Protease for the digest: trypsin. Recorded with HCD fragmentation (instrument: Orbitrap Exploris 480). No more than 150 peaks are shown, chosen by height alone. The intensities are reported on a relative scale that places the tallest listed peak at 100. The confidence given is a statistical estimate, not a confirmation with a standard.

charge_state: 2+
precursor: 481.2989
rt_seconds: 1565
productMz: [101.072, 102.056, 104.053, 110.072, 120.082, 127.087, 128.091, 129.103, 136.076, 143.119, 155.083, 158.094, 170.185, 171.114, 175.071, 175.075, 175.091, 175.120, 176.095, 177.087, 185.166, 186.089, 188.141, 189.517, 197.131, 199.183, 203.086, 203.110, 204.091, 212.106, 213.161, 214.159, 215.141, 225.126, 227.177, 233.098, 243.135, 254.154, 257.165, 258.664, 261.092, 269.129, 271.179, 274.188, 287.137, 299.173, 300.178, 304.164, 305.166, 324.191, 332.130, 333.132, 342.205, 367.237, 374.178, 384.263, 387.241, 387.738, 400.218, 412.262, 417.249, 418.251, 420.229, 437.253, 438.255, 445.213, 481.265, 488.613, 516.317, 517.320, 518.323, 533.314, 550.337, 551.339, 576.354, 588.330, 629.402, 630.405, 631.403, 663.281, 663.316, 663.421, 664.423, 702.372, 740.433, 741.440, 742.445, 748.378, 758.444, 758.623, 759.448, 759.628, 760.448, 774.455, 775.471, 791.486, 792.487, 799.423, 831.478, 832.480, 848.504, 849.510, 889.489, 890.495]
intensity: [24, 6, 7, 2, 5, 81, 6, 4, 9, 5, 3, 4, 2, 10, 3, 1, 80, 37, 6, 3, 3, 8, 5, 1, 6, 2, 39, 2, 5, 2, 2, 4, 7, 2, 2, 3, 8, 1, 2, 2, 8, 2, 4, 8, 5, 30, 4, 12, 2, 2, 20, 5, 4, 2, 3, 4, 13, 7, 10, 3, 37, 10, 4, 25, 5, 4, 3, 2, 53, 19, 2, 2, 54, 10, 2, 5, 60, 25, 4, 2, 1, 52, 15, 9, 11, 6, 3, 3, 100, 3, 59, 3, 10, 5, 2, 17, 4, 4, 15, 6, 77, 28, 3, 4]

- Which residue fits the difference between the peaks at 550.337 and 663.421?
  Measured gap 113.084 versus residue mass 113.084: a match to leucine or isoleucine (L/I).

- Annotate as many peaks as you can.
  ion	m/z
y1	175.120
y2	274.188
y3	437.253
y4	550.337
y5	663.421
y6	791.486
y7	848.504
b2	171.114
b3	299.173
b4	412.262
y1-NH3	158.094
y2-NH3	257.165
y3-NH3	420.229
y4-NH3	533.314
y6-NH3	774.455
y7-NH3	831.478
a2	143.119
a3	271.179
a4	384.263
imm Q	101.072
imm Y	136.076
b3 isotope	300.178
y3 isotope	438.255
y4 isotope	551.339
y5 isotope	664.423
y6 isotope	792.487
y7-NH3 isotope	832.480
y7 isotope	849.510

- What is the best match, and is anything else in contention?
  IGQILYVR
Reliability: near certain, 99%